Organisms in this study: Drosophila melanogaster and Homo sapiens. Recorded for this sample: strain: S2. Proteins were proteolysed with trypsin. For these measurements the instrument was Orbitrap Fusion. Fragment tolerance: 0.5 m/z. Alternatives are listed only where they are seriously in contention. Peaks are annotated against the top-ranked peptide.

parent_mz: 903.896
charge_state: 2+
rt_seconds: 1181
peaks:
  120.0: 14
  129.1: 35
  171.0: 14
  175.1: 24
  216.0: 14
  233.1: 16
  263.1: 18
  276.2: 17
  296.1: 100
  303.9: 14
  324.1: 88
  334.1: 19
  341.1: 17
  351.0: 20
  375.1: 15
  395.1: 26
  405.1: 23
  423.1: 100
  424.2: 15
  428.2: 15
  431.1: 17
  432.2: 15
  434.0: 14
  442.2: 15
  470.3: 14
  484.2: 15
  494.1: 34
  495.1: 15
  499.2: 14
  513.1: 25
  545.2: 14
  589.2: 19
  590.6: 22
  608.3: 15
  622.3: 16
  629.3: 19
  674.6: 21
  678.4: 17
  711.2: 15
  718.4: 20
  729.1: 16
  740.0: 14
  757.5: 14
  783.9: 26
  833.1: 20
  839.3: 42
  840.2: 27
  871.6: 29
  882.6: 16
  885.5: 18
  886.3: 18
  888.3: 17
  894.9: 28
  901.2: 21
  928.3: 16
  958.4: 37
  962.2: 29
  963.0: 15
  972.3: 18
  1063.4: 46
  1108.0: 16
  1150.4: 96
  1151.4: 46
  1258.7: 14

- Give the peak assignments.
  175.1 [y(1)], 276.2 [y(2)], 589.2 [y(5)], 718.4 [y(6)], 833.1 [y(7)], 962.2 [y(8)], 1063.4 [y(9)], 1150.4 [y(10)], 324.1 [b(2)], 423.1 [b(3)], 494.1 [b(4)], 296.1 [a(2)], 395.1 [a(3)], 405.1 [y(3) or b(3)-H2O], 894.9 [prec-H2O²⁺], 424.2 [b(3)+i], 495.1 [b(4)+i], 1151.4 [y(10)+i]

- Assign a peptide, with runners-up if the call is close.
  1. C(cam)YVAYSTEDEAIETR (firm)